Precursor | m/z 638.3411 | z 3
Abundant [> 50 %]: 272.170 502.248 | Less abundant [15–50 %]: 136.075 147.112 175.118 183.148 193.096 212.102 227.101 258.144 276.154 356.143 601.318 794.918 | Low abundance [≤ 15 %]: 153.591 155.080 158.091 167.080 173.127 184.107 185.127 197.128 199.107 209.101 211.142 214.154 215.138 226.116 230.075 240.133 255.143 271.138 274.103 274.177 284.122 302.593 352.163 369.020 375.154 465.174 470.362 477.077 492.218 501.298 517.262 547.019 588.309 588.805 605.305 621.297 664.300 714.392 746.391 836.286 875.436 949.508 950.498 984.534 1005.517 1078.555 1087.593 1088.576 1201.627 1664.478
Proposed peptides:
#1 LPNPGEAHINGVIVPEEK | 0.99
Calculated monoisotopic mass: 1912.0054 Da; Precursor error: -2.1 ppm; Protein match: Pyruvate:ferredoxin oxidoreductase delta subunit (PorD) (porD, A0A0K2G8I3); Protein's organism: Nitrospira moscoviensis; Neutral mass: 1912.001 Da; Residues the ladder does not order: L1-P2, G5-I9, N10-V12, P15-E16
Interpreted peaks: [(147.112, "y1"), (276.154, "y2"), (502.248, "y4"), (601.318, "y5"), (714.392, "y6"), (984.534, "y9"), (746.391, "y14 2+"), (794.918, "y15 2+"), (211.142, "b2"), (258.144, "y2-H2O"), (875.436, "b17-NH3 2+"), (183.148, "a2"), (271.138, "int(NGV)"), (284.122, "int(PGE)"), (356.143, "int(PEE)"), (492.218, "int(PGEAH)"), (605.305, "int(PGEAHI)")]

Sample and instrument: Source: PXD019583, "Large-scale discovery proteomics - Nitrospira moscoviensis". The sample was sourced from Nitrospira moscoviensis. Sample conditions: run type: fraction series; strain: M-1; genome: NZ_CP011801.1; material: cells; medium: NOB mineral salts medium with nitrite; setting: membrane bioreactor, steady state; extract: soluble protein fraction, high pH reversed-phase fractionated; fraction: high pH fraction 3. Proteolytic enzyme: trypsin. Acquired on Q Exactive.